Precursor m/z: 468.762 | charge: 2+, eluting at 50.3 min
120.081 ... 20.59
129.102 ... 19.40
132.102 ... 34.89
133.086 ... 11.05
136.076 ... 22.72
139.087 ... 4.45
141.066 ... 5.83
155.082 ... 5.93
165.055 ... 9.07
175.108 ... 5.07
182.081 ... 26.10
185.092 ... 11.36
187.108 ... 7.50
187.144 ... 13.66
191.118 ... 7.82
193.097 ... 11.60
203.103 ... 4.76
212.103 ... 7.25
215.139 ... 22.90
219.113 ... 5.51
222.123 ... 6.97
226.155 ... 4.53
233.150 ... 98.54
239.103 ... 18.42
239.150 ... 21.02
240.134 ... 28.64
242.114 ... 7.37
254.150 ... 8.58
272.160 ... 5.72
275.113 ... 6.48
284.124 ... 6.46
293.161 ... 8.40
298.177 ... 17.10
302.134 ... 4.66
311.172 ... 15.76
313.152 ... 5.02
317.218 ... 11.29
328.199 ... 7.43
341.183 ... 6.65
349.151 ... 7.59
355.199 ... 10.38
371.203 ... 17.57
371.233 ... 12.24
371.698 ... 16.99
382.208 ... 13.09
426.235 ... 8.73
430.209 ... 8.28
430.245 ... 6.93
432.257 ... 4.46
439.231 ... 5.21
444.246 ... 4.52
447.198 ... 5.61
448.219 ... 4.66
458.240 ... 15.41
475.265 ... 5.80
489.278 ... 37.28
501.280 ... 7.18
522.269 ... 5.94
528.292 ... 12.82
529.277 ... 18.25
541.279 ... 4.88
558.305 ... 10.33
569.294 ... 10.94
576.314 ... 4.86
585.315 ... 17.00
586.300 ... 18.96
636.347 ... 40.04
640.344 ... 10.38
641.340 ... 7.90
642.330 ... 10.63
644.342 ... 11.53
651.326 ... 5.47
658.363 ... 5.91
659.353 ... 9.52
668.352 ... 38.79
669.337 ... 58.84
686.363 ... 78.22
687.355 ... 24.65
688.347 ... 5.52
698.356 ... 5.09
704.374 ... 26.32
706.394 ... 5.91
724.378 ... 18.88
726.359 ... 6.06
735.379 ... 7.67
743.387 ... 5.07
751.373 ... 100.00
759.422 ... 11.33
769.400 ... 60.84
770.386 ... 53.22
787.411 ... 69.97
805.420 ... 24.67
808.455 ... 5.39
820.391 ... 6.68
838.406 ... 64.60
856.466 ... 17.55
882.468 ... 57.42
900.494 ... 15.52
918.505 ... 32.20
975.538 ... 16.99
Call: QKAFAGTTL
Certainty: almost certain, 99%
Other candidates: none found
Molecular formula: C42H69N11O13 | Theoretical neutral mass: 935.5076 Da | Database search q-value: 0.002 | Organism: Homo sapiens | Measured neutral mass: 935.509 Da | Order not fixed by the main ion series: K2-A3, A5-T7
Ions assigned:
233.150	y2
686.363	b7-H2O
787.411	b8-H2O
132.102	y1
240.134	b2-NH3
704.374	b7
805.420	b8
215.139	y2-H2O
239.150	b2-H2O
120.081	immonium F
586.300	b6-NH3
529.277	b5-NH3
585.315	b6-H2O
311.172	b3-NH3
458.240	b4-NH3
528.292	b5-H2O
293.161	b6-H2O^2
328.199	b3
475.265	b4
808.455	y8
444.246	y5-H2O
Probable second peptide in the scan: VSDFGGRSL, charge 2, m/z 469.24; its peaks: b2 187.108, b3 302.134, y4 432.257, y5 489.278, y6 636.347, y7 751.373, y8 838.406

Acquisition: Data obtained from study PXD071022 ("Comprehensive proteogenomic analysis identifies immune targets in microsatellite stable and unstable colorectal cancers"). Organism(s): Homo sapiens. Recorded for this sample: material: primary tumor tissue (colon); clinical group: colorectal adenocarcinoma; extract: HLA class I peptides (W6/32 immunoprecipitation). The analysis was done without digesting the sample with a protease. Acquisition was done on Orbitrap Ascend.